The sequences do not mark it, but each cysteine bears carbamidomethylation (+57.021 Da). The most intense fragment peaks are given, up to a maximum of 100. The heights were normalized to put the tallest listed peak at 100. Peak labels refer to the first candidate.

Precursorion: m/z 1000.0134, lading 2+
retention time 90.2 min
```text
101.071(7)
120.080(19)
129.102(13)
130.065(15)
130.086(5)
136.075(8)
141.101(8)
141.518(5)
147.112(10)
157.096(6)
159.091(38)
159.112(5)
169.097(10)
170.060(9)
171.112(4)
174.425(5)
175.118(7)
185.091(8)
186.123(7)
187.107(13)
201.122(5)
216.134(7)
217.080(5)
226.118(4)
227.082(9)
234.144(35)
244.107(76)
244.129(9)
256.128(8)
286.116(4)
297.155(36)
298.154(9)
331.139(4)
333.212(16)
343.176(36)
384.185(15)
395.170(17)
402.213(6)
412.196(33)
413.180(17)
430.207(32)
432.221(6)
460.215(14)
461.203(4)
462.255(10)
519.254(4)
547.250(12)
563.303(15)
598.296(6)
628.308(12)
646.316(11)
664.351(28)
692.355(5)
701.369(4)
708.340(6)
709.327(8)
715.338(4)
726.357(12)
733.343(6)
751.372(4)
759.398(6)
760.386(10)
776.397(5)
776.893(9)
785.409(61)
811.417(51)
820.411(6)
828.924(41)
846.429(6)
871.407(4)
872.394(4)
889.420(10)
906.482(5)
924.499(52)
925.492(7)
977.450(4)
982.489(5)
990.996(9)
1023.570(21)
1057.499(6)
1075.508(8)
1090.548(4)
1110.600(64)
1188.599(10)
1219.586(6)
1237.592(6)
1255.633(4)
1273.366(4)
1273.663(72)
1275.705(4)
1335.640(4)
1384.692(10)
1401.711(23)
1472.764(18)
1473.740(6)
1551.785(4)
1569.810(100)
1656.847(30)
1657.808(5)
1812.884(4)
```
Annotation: {"y1": 147.11, "y2": 234.14, "y3": 333.21, "y4": 462.26, "y5": 563.30, "y6": 664.35, "y7": 811.42, "y8": 924.50, "y9": 1023.57, "y10": 1110.60, "y11": 1273.66, "y12": 1401.71, "y12 2+": 701.37, "y13": 1472.76, "y14": 1569.81, "y14 2+": 785.41, "y15": 1656.85, "y15 2+": 828.92, "b2": 244.11, "b3": 343.18, "b4": 430.21, "b6": 598.30, "b7": 726.36, "b8": 889.42, "b10": 1075.51, "b11": 1188.60, "y1-H2O": 129.10, "y1-NH3": 130.09, "y2-H2O": 216.13, "y8-H2O": 906.48, "y12-NH3": 1384.69, "y12-H2O 2+": 692.36, "y14-H2O 2+": 776.40, "y14-NH3 2+": 776.89, "y15-NH3 2+": 820.41, "b4-H2O": 412.20, "b7-H2O": 708.34, "b7-NH3": 709.33, "b8-H2O": 871.41, "b8-NH3": 872.39, "b10-H2O": 1057.50, "a4": 402.21, "parent-H2O 2+": 991.00, "int. PA-CO": 141.10, "int. GV": 157.10, "int. VS-CO": 159.11, "int. PA": 169.10, "int. SP": 185.09, "int. VS": 187.11, "int. GVS-H2O": 226.12, "int. GVS": 244.13, "int. SPA": 256.13, "int. PAQ": 297.16, "int. SPAQ": 384.19, "int. PAQY": 460.22, "int. PAQYS": 547.25, "int. PAQYSV": 646.32, "imm(Q)": 101.07, "imm(F)": 120.08, "imm(Y)": 136.08, "imm(W)": 159.09}
Suggested sequence: WGVSPAQYSVIFTTEVSK
ID confidence: near certain, 99%
Mods: none | Bond coverage: 16 of 17 | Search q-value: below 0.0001 | Neutral mass: 1998.012 Da

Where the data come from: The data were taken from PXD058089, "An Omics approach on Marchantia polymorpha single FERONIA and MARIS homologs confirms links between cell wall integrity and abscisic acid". Taxon: Marchantia polymorpha. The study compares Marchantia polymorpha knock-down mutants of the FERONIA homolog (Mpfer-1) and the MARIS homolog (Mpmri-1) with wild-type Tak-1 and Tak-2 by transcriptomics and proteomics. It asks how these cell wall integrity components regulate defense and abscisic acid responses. Proteolytic enzyme: trypsin. Instrument = Q Exactive Plus; fragmentation = HCD.